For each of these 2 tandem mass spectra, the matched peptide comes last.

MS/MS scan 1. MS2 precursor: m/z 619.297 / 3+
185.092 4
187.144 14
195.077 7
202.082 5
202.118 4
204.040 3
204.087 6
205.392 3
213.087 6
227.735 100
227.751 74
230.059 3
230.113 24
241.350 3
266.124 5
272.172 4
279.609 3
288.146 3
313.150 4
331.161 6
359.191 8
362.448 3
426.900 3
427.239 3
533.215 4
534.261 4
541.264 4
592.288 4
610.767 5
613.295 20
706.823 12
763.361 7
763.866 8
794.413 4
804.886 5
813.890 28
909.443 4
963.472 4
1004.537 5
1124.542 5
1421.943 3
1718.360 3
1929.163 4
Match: TQTISNSGSAN[Deamidated]GIHQPDK, 90%
Mods: deamidation on N11
Formula: C75H122N24O31
Share of listed intensity explained: 34%
Measured neutral mass: 1854.869 Da
Identified fragments: 359.191 -> y(3) | 794.413 -> y(7) | 909.443 -> y(8) | 534.261 -> y(10)++ | 1124.542 -> y(11) | 706.823 -> y(14)++ | 763.361 -> y(15)++ | 813.890 -> y(16)++ | 230.113 -> b(2) | 331.161 -> b(3) | 804.886 -> y(16)-H2O++ | 213.087 -> b(2)-NH3 | 313.150 -> b(3)-H2O | 202.118 -> a(2) | 613.295 -> p-H2O+++ | 763.866 -> y(15)++ 13C

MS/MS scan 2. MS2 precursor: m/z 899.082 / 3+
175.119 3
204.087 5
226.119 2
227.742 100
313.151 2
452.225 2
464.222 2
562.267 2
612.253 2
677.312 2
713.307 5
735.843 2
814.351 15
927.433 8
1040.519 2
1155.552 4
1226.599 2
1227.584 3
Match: SGSVSSATFLESC[Carbamidomethyl]GVADLITTC[Carbamidomethyl]YGGR, 90%
Mods: carbamidomethylation on C13 and carbamidomethylation on C22
Formula: C112H179N31O42S2
Share of listed intensity explained: 30%
Measured neutral mass: 2694.224 Da
Cleavage: one end was not made by the enzyme
Identified fragments: 175.119 -> y(1) | 452.225 -> y(4) | 612.253 -> y(5) | 713.307 -> y(6) | 814.351 -> y(7) | 927.433 -> y(8) | 464.222 -> y(8)++ | 1040.519 -> y(9) | 1155.552 -> y(10) | 1226.599 -> y(11) | 677.312 -> b(8) | 313.151 -> b(4)-H2O

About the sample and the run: The peptides result from digestion with trypsin. Fragmentation method: HCD.